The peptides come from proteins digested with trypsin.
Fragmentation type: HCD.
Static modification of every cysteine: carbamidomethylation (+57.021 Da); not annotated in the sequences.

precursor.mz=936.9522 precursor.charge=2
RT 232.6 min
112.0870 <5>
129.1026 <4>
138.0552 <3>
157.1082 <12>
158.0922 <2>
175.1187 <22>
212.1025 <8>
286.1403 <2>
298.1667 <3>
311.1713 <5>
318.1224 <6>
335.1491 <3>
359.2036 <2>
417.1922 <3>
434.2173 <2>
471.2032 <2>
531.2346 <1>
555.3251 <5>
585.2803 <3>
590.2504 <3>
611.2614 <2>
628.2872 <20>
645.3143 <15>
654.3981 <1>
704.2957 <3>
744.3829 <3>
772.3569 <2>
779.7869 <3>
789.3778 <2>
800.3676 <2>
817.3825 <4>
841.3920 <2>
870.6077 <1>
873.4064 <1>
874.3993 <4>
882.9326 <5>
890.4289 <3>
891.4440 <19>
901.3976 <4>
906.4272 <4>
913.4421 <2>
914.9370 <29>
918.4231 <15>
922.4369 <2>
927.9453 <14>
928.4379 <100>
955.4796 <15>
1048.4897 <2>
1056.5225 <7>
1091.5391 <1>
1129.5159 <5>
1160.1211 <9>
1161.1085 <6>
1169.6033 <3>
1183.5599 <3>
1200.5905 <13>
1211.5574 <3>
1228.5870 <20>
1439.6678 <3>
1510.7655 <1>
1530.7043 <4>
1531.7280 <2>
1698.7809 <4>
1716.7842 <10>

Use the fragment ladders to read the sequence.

Precursor neutral mass is 1871.890 Da (m/z 936.9522, charge state 2+).

Stepping through the y ions from the C-terminus, beginning from water plus a proton (19.018):
y1 175.1187: +156.1009 = R
y2 335.1491: +160.0304 = C(+57.02)
y3 434.2173: +99.0682 = V
y5 645.3143: +211.0970 = maybe N + P; order not shown
y6 744.3829: +99.0686 = V
y8 955.4796: +211.0967 = maybe N + P; order not shown
y9 1056.5225: +101.0429 = T
y10 1169.6033: +113.0808 = L/I
y(n) 1530.7043: +361.1010 = an unread stretch
y(n) 1716.7842: +186.0799 = W
Subtract the last y ion from the whole peptide (MH+): 156.11 = R

b ladder, read from the N-terminal end, beginning with a proton (1.007):
b(n) 590.2504: +589.2431 = an unread stretch
b(n) 704.2957: +114.0453 = N
b(n) 817.3825: +113.0868 = L/I
b(n) 918.4231: +101.0406 = T
b(n) 1129.5159: +211.0928 = maybe N + P; order not shown
b(n) 1228.5870: +99.0711 = V
b(n) 1439.6678: +211.0808 = maybe N + P; order not shown
b(n) 1698.7809: +259.1131 = maybe C(+57.02) + V, or M + Q; order not shown
Taking water and the last b ion from MH+ leaves 156.11 = R

b 590.2504 plus y 1530.7043 differs from the neutral mass plus two protons by 247.05 = maybe C(+57.02) + S; order not shown

What the steps support is RW(247.05 Da)NLT(211.0928 Da)V(211.0808 Da)VCR; they leave the rest open. L stands for leucine or isoleucine, which have the same mass.

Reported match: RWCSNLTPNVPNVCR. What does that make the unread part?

C(+57.02)S weighs 247.063, for the gap of 247.05.
PN weighs 211.096, for the gap of 211.0928.
PN weighs 211.096, for the gap of 211.0808.
Peptide mass: 1871.888 Da (calculated).

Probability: 99%
Labelled peaks: [(112.0870, "imm R-NH3"), (157.1082, "y1-H2O"), (158.0922, "y1-NH3"), (175.1187, "y1"), (212.1025, "int PN"), (311.1713, "int PNV"), (318.1224, "y2-NH3"), (335.1491, "y2"), (417.1922, "y3-NH3"), (434.2173, "y3"), (471.2032, "int PNVC"), (531.2346, "y4-NH3"), (590.2504, "b4"), (628.2872, "y5-NH3"), (645.3143, "y5"), (704.2957, "b5"), (744.3829, "y6"), (789.3778, "a6"), (817.3825, "b6"), (841.3920, "y7-NH3"), (890.4289, "a7"), (901.3976, "b7-NH3"), (918.4231, "b7"), (927.9453, "prec-H2O^2"), (928.4379, "prec-NH3^2"), (955.4796, "y8"), (1056.5225, "y9"), (1129.5159, "b9"), (1169.6033, "y10"), (1200.5905, "a10"), (1211.5574, "b10-NH3"), (1228.5870, "b10"), (1439.6678, "b12"), (1530.7043, "y13"), (1698.7809, "b14"), (1716.7842, "y14")]